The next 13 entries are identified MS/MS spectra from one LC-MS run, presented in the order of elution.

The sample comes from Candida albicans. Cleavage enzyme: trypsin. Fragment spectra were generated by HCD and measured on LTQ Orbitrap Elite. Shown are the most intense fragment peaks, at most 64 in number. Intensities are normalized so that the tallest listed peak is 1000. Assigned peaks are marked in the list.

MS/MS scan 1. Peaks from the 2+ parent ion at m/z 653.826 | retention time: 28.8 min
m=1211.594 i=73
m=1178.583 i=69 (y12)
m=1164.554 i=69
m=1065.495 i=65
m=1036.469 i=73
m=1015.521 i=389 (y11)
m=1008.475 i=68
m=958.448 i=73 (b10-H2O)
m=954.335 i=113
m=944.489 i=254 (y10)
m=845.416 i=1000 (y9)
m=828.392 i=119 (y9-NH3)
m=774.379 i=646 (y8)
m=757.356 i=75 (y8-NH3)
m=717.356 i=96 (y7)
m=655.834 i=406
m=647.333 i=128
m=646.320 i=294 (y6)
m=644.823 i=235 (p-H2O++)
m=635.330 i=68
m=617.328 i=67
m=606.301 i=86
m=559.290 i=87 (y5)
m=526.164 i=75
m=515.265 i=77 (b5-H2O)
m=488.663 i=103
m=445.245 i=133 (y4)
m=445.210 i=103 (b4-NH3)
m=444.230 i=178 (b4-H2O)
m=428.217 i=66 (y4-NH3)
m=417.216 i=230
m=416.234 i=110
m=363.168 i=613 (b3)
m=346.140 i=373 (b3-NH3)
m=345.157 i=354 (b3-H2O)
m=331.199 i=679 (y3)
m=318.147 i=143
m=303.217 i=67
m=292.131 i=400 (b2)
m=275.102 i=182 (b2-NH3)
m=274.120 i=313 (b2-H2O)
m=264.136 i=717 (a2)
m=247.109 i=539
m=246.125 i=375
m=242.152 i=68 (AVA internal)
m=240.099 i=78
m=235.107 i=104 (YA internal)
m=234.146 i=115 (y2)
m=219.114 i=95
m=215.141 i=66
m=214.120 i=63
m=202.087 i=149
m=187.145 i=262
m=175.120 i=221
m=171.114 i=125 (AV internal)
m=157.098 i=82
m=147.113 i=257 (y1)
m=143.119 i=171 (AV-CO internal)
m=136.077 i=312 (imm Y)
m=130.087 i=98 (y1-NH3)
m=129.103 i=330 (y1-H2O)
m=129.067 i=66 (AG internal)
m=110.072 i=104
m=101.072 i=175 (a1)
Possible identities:
  QYAVAGASNNPSK 99%
Protein: CoA-binding domain-containing protein (CAALFM_C112140WA, Q5A3M0)

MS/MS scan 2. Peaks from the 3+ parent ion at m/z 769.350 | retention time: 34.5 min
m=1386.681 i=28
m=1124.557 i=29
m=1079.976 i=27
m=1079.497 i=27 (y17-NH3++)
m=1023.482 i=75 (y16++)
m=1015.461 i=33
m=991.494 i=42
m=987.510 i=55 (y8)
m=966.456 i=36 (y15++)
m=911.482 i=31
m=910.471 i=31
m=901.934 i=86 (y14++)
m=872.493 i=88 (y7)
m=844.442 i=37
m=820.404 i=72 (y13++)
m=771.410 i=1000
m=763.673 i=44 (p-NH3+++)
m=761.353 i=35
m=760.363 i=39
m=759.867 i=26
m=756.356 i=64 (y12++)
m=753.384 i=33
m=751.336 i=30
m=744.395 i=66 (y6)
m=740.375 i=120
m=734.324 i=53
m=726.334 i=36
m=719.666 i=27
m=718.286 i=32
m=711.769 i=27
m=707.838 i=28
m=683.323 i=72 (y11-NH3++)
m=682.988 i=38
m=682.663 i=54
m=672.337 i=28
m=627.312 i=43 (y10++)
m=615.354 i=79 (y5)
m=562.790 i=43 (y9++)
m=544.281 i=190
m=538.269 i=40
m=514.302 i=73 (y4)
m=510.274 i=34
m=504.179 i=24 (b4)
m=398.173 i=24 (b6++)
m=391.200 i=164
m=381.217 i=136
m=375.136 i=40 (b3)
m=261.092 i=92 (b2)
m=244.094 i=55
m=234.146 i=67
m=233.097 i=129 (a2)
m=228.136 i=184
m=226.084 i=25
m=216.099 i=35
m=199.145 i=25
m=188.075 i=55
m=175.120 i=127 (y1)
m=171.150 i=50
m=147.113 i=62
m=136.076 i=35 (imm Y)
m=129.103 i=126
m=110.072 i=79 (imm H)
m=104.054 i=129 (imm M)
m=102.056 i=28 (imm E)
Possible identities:
  MENEYKEEEHDKETPLER 99%
Protein: Phospholipid-transporting ATPase (DNF1, A0A1D8PJN3)

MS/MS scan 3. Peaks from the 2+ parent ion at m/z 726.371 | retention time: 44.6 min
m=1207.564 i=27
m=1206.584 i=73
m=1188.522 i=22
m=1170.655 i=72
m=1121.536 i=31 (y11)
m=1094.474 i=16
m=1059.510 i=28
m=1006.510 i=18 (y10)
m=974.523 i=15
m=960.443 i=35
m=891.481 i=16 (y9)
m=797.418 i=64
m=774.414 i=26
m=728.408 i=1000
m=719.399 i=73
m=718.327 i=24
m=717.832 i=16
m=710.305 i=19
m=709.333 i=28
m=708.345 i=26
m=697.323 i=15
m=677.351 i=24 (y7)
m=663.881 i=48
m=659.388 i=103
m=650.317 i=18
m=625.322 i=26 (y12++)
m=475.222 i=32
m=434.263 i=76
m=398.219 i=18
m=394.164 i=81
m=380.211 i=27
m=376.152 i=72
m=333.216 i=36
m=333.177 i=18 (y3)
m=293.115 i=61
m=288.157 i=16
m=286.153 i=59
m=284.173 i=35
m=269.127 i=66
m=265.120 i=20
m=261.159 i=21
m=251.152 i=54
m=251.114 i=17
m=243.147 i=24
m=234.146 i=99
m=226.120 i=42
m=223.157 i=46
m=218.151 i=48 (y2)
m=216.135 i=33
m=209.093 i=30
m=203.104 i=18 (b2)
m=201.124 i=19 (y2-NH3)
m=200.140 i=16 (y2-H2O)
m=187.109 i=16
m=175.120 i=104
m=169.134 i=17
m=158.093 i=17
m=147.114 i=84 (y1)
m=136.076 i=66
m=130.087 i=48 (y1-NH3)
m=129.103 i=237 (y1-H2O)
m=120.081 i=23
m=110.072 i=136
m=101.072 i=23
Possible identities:
  TTKDDTISASVDAK 90%
Protein: Mitochondrial outer membrane protein porin (POR1, P83781)

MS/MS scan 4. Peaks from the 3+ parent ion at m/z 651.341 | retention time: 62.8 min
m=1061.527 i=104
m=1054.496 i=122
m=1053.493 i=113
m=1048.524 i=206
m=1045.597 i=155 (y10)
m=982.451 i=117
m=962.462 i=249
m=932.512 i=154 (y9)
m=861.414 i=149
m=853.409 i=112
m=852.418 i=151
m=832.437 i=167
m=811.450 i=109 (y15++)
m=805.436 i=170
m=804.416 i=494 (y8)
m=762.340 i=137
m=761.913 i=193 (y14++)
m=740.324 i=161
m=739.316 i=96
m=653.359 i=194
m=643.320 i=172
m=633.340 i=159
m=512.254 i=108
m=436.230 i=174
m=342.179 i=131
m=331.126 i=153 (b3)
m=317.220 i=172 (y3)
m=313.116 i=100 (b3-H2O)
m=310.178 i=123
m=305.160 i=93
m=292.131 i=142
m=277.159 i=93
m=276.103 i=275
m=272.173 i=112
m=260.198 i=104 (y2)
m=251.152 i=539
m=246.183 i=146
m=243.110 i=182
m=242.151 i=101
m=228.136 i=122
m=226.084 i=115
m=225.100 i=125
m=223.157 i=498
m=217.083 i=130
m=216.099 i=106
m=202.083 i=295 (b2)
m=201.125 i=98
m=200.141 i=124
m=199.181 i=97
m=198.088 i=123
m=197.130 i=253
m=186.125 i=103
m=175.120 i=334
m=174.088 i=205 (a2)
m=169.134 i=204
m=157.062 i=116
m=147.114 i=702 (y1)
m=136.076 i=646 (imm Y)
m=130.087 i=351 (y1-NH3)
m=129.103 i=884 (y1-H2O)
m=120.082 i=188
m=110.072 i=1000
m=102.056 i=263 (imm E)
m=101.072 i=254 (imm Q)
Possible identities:
  NSEVYQSVIKPSSSEGLK 99%
Protein: Coatomer subunit beta' (SEC27, A0A1D8PPV5)

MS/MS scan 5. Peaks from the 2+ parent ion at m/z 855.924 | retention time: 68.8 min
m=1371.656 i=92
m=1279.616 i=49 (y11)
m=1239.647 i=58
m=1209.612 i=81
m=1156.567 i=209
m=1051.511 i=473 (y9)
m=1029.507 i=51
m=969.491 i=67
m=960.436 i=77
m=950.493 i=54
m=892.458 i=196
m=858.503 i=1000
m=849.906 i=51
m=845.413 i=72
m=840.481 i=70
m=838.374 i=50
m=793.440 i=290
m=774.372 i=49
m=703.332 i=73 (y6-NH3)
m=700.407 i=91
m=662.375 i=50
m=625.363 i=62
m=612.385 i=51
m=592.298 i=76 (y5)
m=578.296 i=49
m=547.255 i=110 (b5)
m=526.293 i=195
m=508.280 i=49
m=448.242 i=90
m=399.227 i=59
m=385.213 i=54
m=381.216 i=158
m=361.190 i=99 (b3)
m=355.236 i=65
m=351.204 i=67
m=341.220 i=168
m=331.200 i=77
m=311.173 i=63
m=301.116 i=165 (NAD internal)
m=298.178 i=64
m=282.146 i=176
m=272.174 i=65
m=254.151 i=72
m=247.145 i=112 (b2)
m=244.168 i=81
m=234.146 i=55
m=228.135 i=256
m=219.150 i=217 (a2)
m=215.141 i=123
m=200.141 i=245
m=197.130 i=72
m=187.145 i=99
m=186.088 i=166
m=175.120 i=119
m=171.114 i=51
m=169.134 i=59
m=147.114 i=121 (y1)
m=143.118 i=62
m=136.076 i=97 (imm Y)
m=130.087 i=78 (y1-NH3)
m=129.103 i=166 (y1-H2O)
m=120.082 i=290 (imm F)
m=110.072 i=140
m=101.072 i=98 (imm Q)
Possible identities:
  FVNADIPAYQTSQEK 99%
Protein: STAS domain-containing protein (CAALFM_C604550CA, Q59RH2)
Probably co-isolated: NLITNPVDAAGNSNPSK/2 at m/z 856.44, with 228.135: b2; 234.146: y2; 331.200: y3; 341.220: b3; 845.413: y9; 1156.567: y12; 1371.656: y14

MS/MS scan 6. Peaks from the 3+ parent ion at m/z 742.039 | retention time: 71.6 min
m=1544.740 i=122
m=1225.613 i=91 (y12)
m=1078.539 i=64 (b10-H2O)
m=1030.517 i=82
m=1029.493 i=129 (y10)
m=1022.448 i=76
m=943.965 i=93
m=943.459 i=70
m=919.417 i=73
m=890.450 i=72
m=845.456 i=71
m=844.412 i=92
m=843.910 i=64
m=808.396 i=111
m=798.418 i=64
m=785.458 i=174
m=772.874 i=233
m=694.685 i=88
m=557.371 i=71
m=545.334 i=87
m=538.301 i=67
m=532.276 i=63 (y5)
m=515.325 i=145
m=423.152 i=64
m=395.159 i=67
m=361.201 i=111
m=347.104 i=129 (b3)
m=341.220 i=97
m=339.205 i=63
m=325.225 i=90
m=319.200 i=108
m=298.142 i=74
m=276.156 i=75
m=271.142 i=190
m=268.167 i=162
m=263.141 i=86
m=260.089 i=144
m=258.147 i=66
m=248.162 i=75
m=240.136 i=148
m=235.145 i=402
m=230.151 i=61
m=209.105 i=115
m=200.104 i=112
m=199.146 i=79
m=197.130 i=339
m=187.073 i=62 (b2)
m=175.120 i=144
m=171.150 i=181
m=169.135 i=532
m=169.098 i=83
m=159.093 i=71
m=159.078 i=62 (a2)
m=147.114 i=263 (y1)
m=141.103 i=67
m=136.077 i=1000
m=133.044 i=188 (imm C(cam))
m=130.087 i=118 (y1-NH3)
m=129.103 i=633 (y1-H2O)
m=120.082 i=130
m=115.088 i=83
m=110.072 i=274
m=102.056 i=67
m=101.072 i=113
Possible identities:
  DAC[Carbamidomethyl]ITNPVKPVPDAVDGVNDK 90%
Protein: Squalene epoxidase ERG1 (ERG1, Q92206)

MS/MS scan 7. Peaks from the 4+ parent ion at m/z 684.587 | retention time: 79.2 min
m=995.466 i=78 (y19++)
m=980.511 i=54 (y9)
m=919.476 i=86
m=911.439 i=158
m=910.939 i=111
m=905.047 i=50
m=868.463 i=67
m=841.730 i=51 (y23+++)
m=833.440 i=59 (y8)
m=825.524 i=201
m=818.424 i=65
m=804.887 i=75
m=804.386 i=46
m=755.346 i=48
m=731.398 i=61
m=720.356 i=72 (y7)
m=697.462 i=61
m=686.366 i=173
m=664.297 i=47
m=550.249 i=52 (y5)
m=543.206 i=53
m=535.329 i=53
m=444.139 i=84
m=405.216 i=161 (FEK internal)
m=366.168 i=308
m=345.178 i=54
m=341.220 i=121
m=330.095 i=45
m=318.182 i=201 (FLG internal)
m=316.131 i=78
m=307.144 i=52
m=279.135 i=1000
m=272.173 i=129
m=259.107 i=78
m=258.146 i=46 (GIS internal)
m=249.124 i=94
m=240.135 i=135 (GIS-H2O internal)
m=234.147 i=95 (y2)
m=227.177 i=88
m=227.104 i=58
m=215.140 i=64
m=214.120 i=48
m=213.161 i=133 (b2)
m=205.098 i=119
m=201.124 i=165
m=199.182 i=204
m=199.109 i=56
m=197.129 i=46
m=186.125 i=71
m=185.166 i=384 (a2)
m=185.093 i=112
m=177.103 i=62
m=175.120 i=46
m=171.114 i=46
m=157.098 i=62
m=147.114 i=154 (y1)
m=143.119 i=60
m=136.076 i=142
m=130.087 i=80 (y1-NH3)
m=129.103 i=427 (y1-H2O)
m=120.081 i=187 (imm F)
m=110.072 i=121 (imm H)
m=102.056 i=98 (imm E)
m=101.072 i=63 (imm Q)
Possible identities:
  VIEFEKPEQTSSEGGHFLGISNDSK 90%
Protein: Slk19p (KER1, Q5ADT0)

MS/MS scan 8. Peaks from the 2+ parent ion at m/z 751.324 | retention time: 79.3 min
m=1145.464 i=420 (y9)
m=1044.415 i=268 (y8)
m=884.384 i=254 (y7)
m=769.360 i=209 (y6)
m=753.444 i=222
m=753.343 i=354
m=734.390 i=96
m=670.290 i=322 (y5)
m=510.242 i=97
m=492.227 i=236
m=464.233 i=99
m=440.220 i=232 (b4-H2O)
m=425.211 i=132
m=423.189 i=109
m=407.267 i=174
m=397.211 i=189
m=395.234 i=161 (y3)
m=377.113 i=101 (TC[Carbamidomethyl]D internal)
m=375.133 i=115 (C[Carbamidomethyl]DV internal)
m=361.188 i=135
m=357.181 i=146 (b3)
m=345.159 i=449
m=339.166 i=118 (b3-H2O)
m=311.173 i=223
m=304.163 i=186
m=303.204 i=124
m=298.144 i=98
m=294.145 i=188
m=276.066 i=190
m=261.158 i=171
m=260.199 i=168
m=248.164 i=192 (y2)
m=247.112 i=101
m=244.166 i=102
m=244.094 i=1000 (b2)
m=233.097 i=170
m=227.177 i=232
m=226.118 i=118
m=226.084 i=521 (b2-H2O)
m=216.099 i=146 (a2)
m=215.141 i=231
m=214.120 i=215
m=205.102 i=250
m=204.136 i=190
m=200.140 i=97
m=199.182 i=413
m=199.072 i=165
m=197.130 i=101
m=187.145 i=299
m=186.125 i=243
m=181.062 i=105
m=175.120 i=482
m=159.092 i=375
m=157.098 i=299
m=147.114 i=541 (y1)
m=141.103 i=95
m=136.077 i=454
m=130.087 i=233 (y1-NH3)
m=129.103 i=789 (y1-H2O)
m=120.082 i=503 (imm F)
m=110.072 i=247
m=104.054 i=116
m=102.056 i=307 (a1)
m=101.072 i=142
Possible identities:
  ENITC[Carbamidomethyl]DVC[Carbamidomethyl]DFTK 99%
Protein: Mitochondrial inner membrane protease ATP23 (ATP23, Q59Z51)

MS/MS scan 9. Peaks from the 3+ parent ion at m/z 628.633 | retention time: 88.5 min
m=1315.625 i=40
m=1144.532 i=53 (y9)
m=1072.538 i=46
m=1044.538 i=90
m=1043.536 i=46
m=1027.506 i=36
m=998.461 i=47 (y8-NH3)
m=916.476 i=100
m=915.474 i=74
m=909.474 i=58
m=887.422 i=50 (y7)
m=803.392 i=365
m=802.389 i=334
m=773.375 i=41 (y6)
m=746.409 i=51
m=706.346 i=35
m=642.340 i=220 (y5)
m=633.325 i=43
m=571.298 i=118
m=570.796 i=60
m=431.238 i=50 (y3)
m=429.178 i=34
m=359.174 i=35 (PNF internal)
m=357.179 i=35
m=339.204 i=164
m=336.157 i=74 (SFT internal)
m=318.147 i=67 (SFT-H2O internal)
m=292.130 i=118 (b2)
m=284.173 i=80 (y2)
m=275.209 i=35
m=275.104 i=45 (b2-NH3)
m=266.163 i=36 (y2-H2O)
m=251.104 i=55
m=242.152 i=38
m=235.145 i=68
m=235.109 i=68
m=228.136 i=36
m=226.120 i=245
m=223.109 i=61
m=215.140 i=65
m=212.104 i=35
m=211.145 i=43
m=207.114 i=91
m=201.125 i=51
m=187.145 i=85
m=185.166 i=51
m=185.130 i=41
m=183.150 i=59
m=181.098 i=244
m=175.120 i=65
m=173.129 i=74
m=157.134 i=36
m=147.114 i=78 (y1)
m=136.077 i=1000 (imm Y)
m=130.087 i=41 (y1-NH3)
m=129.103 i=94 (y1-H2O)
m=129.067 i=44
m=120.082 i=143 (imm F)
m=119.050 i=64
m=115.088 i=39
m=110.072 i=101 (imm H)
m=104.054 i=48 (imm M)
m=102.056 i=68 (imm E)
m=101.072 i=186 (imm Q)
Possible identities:
  YQSFTIEQNMPNFHK 99%
Protein: Large ribosomal subunit protein mL50 (CAALFM_C112280CA, Q5A3N5)
Probably co-isolated: LPQLPQSWER/2 at m/z 627.34, with 175.120: y1; 211.145: b2; 339.204: b3; 802.389: y6; 915.474: y7; 1043.536: y8

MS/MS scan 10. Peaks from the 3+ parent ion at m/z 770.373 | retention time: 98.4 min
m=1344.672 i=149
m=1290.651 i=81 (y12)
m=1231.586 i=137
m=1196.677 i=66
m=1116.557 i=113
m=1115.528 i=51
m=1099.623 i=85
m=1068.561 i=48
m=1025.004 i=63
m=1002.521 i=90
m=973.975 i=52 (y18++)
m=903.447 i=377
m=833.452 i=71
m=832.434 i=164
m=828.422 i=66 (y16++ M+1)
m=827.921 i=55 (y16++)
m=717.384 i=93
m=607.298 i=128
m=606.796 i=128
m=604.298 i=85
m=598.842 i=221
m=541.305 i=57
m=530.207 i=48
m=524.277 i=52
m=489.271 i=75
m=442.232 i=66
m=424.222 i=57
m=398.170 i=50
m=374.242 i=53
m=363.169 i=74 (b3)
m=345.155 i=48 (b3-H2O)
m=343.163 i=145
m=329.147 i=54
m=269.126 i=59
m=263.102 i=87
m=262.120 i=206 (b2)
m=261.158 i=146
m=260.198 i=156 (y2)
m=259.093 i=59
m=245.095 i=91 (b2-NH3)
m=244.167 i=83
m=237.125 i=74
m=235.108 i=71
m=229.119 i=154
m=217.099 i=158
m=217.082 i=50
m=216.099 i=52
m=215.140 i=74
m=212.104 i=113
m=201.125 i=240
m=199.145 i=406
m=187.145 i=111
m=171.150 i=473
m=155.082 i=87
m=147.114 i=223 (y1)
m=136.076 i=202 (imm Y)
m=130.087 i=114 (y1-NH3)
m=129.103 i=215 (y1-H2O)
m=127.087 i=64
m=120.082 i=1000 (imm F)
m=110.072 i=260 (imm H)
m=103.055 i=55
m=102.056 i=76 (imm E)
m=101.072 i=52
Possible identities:
  FNTYEGVAHSASEEELADVIK 90%
Protein: Acyl-protein thioesterase 1 (CAALFM_C502400WA, Q5AGD1)

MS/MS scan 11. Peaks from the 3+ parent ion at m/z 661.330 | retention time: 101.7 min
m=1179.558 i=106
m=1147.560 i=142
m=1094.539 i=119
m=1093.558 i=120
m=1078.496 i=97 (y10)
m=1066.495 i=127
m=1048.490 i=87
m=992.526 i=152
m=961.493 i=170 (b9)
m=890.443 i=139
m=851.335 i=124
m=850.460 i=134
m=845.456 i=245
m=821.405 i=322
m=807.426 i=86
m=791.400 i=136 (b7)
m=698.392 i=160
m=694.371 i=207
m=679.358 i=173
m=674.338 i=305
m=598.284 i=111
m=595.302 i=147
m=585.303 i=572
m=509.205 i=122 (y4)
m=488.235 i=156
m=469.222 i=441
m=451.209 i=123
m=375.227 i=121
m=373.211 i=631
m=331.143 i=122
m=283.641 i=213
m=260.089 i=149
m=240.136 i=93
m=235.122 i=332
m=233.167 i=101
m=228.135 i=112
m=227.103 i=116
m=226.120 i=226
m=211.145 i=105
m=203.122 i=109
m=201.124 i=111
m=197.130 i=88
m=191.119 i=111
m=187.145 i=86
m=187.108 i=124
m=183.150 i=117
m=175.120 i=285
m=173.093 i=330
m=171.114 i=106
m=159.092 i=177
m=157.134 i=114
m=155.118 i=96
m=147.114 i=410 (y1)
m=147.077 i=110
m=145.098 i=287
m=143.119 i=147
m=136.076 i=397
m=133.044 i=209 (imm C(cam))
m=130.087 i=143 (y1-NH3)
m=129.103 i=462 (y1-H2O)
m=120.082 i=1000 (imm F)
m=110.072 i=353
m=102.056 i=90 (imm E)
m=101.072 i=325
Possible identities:
  KFDSLEALGGINDIC[Carbamidomethyl]SDK 90%
Protein: P-type Na(+) transporter (ENA2, Q5ABA1)

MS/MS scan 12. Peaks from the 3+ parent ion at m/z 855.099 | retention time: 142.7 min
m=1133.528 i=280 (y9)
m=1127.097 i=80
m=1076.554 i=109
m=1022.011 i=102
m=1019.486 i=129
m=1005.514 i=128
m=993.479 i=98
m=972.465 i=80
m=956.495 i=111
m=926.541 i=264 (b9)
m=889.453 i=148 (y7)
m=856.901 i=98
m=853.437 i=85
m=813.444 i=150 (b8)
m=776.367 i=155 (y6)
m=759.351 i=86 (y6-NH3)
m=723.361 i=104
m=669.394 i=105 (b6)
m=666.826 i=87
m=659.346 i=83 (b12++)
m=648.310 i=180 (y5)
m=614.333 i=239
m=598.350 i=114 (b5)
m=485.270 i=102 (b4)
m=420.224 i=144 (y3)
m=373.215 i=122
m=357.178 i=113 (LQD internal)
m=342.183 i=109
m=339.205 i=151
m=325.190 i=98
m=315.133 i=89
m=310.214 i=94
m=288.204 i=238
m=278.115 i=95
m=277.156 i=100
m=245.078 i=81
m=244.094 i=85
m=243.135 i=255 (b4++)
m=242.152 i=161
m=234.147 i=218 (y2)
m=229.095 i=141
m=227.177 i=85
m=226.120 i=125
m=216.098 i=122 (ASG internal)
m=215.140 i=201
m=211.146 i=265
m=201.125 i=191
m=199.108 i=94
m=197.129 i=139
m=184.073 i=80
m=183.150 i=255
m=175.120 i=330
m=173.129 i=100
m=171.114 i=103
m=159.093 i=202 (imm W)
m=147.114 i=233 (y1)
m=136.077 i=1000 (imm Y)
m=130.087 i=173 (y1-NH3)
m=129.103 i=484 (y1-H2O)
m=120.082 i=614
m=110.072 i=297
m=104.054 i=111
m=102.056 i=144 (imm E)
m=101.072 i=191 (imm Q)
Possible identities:
  KLQDIASGLYNNLDELQNNWSK 99%
Protein: Exocyst complex component SEC15 (SEC15, A0A1D8PM29)

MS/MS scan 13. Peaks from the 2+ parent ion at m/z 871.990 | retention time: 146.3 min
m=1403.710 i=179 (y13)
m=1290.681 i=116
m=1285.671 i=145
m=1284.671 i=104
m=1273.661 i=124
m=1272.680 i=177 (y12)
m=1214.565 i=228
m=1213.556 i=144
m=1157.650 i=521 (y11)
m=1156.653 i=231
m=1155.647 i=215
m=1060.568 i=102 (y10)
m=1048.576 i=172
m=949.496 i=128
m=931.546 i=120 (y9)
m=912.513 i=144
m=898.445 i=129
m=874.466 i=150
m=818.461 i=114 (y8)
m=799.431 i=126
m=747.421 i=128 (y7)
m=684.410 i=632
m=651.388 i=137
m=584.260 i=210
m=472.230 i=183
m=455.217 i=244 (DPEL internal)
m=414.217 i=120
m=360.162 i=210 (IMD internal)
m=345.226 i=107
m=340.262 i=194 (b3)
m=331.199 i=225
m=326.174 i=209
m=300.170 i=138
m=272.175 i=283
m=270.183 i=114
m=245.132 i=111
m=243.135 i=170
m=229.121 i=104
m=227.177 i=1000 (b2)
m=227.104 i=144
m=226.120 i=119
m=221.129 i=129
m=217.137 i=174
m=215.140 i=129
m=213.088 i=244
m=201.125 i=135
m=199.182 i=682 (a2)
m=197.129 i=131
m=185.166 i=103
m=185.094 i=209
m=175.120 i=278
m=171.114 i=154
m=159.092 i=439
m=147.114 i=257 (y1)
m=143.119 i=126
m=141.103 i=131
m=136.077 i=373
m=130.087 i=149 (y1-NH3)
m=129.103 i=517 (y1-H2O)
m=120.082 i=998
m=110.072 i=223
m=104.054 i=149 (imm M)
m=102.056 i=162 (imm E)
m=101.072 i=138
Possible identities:
  LLIMDPELASATLDLK 99%
Protein: HECT-type E3 ubiquitin transferase (TOM1, A0A1D8PGT3)
Probably co-isolated: GLVWEGSVLDPIEGIR/2 at m/z 870.48, with 171.114: b2; 175.120: y1; 270.183: b3; 345.226: y3; 684.410: y6; 799.431: y7; 912.513: y8; 1155.647: y11